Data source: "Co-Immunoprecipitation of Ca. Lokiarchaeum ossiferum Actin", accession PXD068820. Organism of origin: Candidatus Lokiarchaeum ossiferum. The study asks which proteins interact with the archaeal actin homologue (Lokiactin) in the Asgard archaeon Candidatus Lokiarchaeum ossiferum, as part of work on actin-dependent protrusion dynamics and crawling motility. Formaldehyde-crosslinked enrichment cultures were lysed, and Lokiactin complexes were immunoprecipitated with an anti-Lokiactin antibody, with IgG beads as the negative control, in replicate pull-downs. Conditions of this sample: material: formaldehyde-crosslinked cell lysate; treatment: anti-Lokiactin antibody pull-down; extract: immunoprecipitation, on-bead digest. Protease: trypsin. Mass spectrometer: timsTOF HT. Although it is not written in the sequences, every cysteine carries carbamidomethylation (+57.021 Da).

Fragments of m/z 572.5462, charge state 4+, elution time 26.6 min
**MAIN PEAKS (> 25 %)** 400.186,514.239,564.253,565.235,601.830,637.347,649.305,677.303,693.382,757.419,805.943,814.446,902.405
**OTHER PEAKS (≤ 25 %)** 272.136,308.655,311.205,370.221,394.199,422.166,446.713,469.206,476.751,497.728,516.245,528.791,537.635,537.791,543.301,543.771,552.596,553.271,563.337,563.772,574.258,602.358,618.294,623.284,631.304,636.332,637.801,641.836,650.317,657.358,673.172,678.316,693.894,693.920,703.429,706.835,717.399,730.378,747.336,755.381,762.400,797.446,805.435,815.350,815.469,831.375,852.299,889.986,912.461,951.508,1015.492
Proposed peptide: RDQNYPGAIAIHHPN(deam)VAEKR (98%)
Formula: C99H155N33O30
Calculated mass: 2286.1618 Da
Error: -2.6 ppm
From protein: Protease 1 (P15636)
Residues: 342-361
Organism: Achromobacter lyticus
Measured neutral mass: 2286.156 Da
Order not shown by the fragments: R1-D2, I11-H12, V16-R20
Marked peaks:
602.358: y5
717.399: y6
814.446: y7
951.508: y8
693.382: y12++
757.419: y14++
805.943: y15++
537.635: y15+++
272.136: b2
400.186: b3
514.239: b4
677.303: b5
831.375: b7
902.405: b8
1015.492: b9
543.771: b10++
649.305: a5